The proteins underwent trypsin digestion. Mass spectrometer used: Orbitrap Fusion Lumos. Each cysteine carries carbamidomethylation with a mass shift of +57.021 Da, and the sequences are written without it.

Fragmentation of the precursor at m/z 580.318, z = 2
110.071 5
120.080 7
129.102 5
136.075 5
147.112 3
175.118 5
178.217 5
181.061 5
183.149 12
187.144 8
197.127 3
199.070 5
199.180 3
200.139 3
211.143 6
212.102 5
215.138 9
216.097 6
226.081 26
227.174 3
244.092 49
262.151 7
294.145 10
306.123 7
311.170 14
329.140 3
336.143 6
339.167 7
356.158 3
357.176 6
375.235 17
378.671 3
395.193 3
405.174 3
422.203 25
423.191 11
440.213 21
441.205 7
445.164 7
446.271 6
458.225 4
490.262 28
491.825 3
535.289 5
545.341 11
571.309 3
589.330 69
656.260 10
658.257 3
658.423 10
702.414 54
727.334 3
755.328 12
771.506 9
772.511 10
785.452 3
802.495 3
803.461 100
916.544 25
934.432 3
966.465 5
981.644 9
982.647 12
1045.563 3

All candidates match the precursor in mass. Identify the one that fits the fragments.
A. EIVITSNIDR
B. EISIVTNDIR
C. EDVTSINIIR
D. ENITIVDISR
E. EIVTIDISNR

Option: D; peptide: ENITIVDISR. Tally of matched b and y ions: 1 for A, 1 for B, 1 for C, 12 for D and 1 for E.

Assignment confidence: firm
Assignments: y1 175.118, int(IT-CO) 187.144, int(IT-H2O) 197.127, int(IT) 215.138, a2 216.097, b2-H2O 226.081, b2 244.092, y2 262.151, b3-H2O 339.167, b3 357.176, y3 375.235, b4-H2O 440.213, b4 458.225, y4 490.262, b5 571.309, y5 589.330, y6 702.414, y7-H2O 785.452, y7 803.461, y8 916.544